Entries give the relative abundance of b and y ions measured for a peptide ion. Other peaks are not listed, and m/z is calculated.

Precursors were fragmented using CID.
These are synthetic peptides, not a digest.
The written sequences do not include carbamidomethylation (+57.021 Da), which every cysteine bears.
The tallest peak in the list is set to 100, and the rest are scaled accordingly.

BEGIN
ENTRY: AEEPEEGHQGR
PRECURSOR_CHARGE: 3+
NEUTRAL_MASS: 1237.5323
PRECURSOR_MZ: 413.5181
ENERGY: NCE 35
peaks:
175.119 Th / 3 (y1)
201.087 Th / 24 (b2)
232.140 Th / 1 (y2)
249.133 Th / 4 (y4(2+))
277.643 Th / 8 (y5(2+))
330.130 Th / 11 (b3)
342.165 Th / 10 (y6(2+))
360.199 Th / 4 (y3)
406.686 Th / 45 (y7(2+))
427.182 Th / 5 (b4)
455.212 Th / 79 (y8(2+))
504.207 Th / 3 (b9(2+))
519.734 Th / 100 (y9(2+))
554.279 Th / 5 (y5)
584.255 Th / 6 (y10(2+))
683.322 Th / 2 (y6)
685.268 Th / 2 (b6)
END

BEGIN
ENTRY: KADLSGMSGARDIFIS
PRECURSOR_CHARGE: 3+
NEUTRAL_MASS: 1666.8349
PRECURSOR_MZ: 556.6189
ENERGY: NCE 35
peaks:
158.087 Th / 1 (b3(2+))
200.139 Th / 1 (b2)
219.134 Th / 2 (y2)
258.145 Th / 1 (b5(2+))
286.656 Th / 1 (b6(2+))
315.166 Th / 1 (b3)
352.176 Th / 1 (b7(2+))
366.202 Th / 4 (y3)
395.692 Th / 1 (b8(2+))
411.229 Th / 1 (y7(2+))
424.203 Th / 1 (b9(2+))
428.250 Th / 1 (b4)
439.740 Th / 1 (y8(2+))
479.286 Th / 1 (y4)
515.282 Th / 1 (b5)
537.772 Th / 4 (b11(2+))
572.304 Th / 1 (b6)
577.287 Th / 1 (y11(2+))
594.313 Th / 1 (y5)
595.285 Th / 1 (b12(2+))
651.827 Th / 28 (b13(2+))
677.345 Th / 1 (y13(2+))
703.344 Th / 1 (b7)
725.361 Th / 44 (b14(2+))
734.859 Th / 1 (y14(2+))
750.414 Th / 1 (y6)
770.377 Th / 2 (y15(2+))
781.903 Th / 100 (b15(2+))
790.376 Th / 1 (b8)
821.452 Th / 1 (y7)
847.398 Th / 1 (b9)
878.473 Th / 1 (y8)
918.435 Th / 1 (b10)
965.505 Th / 1 (y9)
1096.546 Th / 1 (y10)
1449.715 Th / 1 (b14)
END

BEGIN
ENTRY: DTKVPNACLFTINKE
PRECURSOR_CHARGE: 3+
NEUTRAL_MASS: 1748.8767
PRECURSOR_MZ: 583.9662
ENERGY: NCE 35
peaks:
173.092 Th / 1 (b3(2+))
217.082 Th / 2 (b2)
252.145 Th / 1 (y4(2+))
271.153 Th / 1 (b5(2+))
276.155 Th / 5 (y2)
302.669 Th / 1 (y5(2+))
328.174 Th / 1 (b6(2+))
345.177 Th / 3 (b3)
363.693 Th / 3 (b7(2+))
376.203 Th / 9 (y6(2+))
390.198 Th / 12 (y3)
432.745 Th / 2 (y7(2+))
443.708 Th / 9 (b8(2+))
444.245 Th / 12 (b4)
500.250 Th / 32 (b9(2+))
503.282 Th / 16 (y4)
512.760 Th / 4 (y8(2+))
541.298 Th / 6 (b5)
548.279 Th / 8 (y9(2+))
573.784 Th / 23 (b10(2+))
604.330 Th / 23 (y5)
605.300 Th / 8 (y10(2+))
624.308 Th / 21 (b11(2+))
653.827 Th / 6 (y11(2+))
655.341 Th / 5 (b6)
680.850 Th / 20 (b12(2+))
703.361 Th / 5 (y12(2+))
726.378 Th / 5 (b7)
737.872 Th / 19 (b13(2+))
751.398 Th / 26 (y6)
767.408 Th / 8 (y13(2+))
801.919 Th / 100 (b14(2+))
864.483 Th / 7 (y7)
886.409 Th / 5 (b8)
999.493 Th / 6 (b9)
1024.513 Th / 1 (y8)
1095.550 Th / 1 (y9)
1146.561 Th / 1 (b10)
1209.593 Th / 1 (y10)
1247.609 Th / 1 (b11)
1360.693 Th / 1 (b12)
1474.736 Th / 1 (b13)
END

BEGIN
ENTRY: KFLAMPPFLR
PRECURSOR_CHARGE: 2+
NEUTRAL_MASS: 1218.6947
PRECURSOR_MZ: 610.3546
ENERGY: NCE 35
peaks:
175.119 Th / 1 (y1)
276.171 Th / 7 (b2)
288.203 Th / 1 (y2)
296.170 Th / 1 (b5(2+))
315.192 Th / 1 (y5(2+))
380.712 Th / 1 (y6(2+))
389.255 Th / 6 (b3)
393.223 Th / 1 (b7(2+))
416.231 Th / 3 (y7(2+))
435.271 Th / 3 (y3)
460.292 Th / 21 (b4)
466.757 Th / 9 (b8(2+))
472.773 Th / 2 (y8(2+))
523.299 Th / 2 (b9(2+))
532.324 Th / 6 (y4)
546.307 Th / 8 (y9(2+))
591.332 Th / 56 (b5)
629.377 Th / 100 (y5)
688.385 Th / 3 (b6)
760.417 Th / 33 (y6)
785.438 Th / 2 (b7)
831.455 Th / 33 (y7)
932.506 Th / 2 (b8)
944.539 Th / 40 (y8)
1045.590 Th / 5 (b9)
1091.607 Th / 32 (y9)
END

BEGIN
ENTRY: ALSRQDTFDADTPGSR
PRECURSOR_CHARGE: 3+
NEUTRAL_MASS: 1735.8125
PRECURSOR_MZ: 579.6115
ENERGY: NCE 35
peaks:
175.119 Th / 3 (y1)
185.128 Th / 4 (b2)
208.616 Th / 4 (y4(2+))
259.140 Th / 4 (y5(2+))
262.151 Th / 1 (y2)
272.160 Th / 1 (b3)
319.172 Th / 4 (y3)
336.177 Th / 1 (b6(2+))
352.172 Th / 1 (y7(2+))
386.701 Th / 8 (b7(2+))
409.686 Th / 10 (y8(2+))
416.225 Th / 74 (y4)
428.262 Th / 3 (b4)
460.235 Th / 30 (b8(2+))
483.220 Th / 13 (y9(2+))
517.273 Th / 81 (y5)
517.749 Th / 81 (b9(2+))
533.744 Th / 5 (y10(2+))
553.267 Th / 78 (b10(2+))
556.320 Th / 9 (b5)
591.257 Th / 6 (y11(2+))
610.781 Th / 39 (b11(2+))
632.300 Th / 47 (y6)
661.305 Th / 100 (b12(2+))
671.347 Th / 3 (b6)
703.337 Th / 27 (y7)
709.831 Th / 11 (b13(2+))
733.337 Th / 1 (y13(2+))
738.342 Th / 2 (b14(2+))
772.395 Th / 17 (b7)
776.853 Th / 16 (y14(2+))
818.364 Th / 28 (y8)
919.463 Th / 15 (b8)
965.432 Th / 3 (y9)
1034.490 Th / 7 (b9)
1066.480 Th / 1 (y10)
1105.527 Th / 1 (b10)
1220.554 Th / 1 (b11)
1321.602 Th / 2 (b12)
END

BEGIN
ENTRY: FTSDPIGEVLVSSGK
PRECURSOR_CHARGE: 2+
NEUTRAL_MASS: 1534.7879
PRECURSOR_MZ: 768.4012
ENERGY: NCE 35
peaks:
249.123 Th / 8 (b2)
291.166 Th / 4 (y3)
336.155 Th / 1 (b3)
378.198 Th / 23 (y4)
451.182 Th / 24 (b4)
477.267 Th / 11 (y5)
494.787 Th / 1 (y10(2+))
543.314 Th / 24 (y11(2+))
548.235 Th / 2 (b5)
590.351 Th / 12 (y6)
600.827 Th / 5 (y12(2+))
644.343 Th / 7 (y13(2+))
661.319 Th / 17 (b6)
689.419 Th / 14 (y7)
694.867 Th / 4 (y14(2+))
718.341 Th / 5 (b7)
818.462 Th / 9 (y8)
847.383 Th / 8 (b8)
875.483 Th / 40 (y9)
946.452 Th / 9 (b9)
988.567 Th / 8 (y10)
1059.536 Th / 9 (b10)
1085.620 Th / 100 (y11)
1158.604 Th / 23 (b11)
1200.647 Th / 12 (y12)
1245.636 Th / 4 (b12)
1287.679 Th / 31 (y13)
1332.668 Th / 1 (b13)
1388.727 Th / 1 (y14)
1389.690 Th / 1 (b14)
END

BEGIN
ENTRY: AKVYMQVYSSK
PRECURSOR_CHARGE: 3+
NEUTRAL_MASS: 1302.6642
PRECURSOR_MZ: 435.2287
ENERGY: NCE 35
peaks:
147.113 Th / 2 (y1)
150.108 Th / 1 (b3(2+))
161.092 Th / 1 (y3(2+))
200.139 Th / 10 (b2)
234.145 Th / 4 (y2)
242.624 Th / 18 (y4(2+))
292.158 Th / 10 (y5(2+))
297.159 Th / 7 (b5(2+))
299.208 Th / 3 (b3)
321.177 Th / 19 (y3)
356.187 Th / 13 (y6(2+))
361.189 Th / 50 (b6(2+))
410.723 Th / 62 (b7(2+))
421.707 Th / 13 (y7(2+))
462.271 Th / 11 (b4)
484.240 Th / 100 (y4)
492.255 Th / 9 (b8(2+))
503.239 Th / 8 (y8(2+))
535.771 Th / 3 (b9(2+))
552.773 Th / 21 (y9(2+))
579.287 Th / 4 (b10(2+))
583.309 Th / 62 (y5)
593.312 Th / 18 (b5)
616.821 Th / 3 (y10(2+))
711.367 Th / 10 (y6)
721.370 Th / 24 (b6)
820.439 Th / 9 (b7)
842.408 Th / 1 (y7)
1005.471 Th / 1 (y8)
END

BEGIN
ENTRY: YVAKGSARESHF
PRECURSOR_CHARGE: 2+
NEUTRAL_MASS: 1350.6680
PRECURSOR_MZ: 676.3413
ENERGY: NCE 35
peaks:
263.139 Th / 8 (b2)
303.145 Th / 7 (y2)
334.176 Th / 4 (b3)
390.177 Th / 6 (y3)
445.709 Th / 2 (y8(2+))
462.271 Th / 17 (b4)
509.757 Th / 23 (y9(2+))
519.220 Th / 8 (y4)
519.293 Th / 8 (b5)
525.272 Th / 1 (b10(2+))
545.275 Th / 75 (y10(2+))
593.802 Th / 75 (b11(2+))
594.810 Th / 35 (y11(2+))
606.325 Th / 2 (b6)
746.358 Th / 7 (y6)
833.390 Th / 18 (y7)
833.463 Th / 18 (b8)
890.411 Th / 100 (y8)
962.505 Th / 14 (b9)
1018.506 Th / 12 (y9)
1049.537 Th / 7 (b10)
1089.544 Th / 22 (y10)
1186.596 Th / 1 (b11)
1188.612 Th / 1 (y11)
END

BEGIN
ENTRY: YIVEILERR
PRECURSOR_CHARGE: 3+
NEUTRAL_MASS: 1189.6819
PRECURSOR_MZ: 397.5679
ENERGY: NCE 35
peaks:
166.114 Th / 1 (y2(2+))
175.119 Th / 1 (y1)
230.635 Th / 1 (y3(2+))
277.155 Th / 10 (b2)
287.177 Th / 1 (y4(2+))
331.220 Th / 1 (y2)
343.719 Th / 1 (y5(2+))
376.223 Th / 1 (b3)
408.240 Th / 3 (y6(2+))
457.775 Th / 100 (y7(2+))
460.263 Th / 1 (y3)
505.266 Th / 1 (b4)
508.792 Th / 1 (b8(2+))
514.317 Th / 5 (y8(2+))
573.347 Th / 1 (y4)
618.350 Th / 1 (b5)
686.431 Th / 1 (y5)
731.434 Th / 1 (b6)
815.473 Th / 1 (y6)
860.476 Th / 1 (b7)
914.542 Th / 1 (y7)
END